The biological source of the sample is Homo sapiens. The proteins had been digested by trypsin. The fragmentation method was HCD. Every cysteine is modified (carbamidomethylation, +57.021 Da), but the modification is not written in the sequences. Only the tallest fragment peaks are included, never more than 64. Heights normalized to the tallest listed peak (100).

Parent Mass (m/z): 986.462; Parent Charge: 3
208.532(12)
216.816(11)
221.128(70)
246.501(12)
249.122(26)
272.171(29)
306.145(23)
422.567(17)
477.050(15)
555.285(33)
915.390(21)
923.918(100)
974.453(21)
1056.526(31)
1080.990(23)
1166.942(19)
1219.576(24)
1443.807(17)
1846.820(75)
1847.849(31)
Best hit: TFGYNTIDVVPTYEHYANSTQPGEPR at M+1
Reliability: 70%
Competing matches: TFGYN[Deamidated]TIDVVPTYEHYANSTQPGEPR [15%]
Either deamidation, or the instrument picked a heavier isotope.
Protein match: Solute carrier family 12 member 3 (SLC12A3, P55017) | Measured neutral mass: 2956.364 Da (M+1 peak)
Identified fragments, taking the likeliest candidate: 272.171 [y2], 555.285 [y5], 1056.526 [y10], 1219.576 [y11], 1846.820 [y16], 923.918 [y16^2], 249.122 [b2], 306.145 [b3], 915.390 [y16-NH3^2], 221.128 [a2]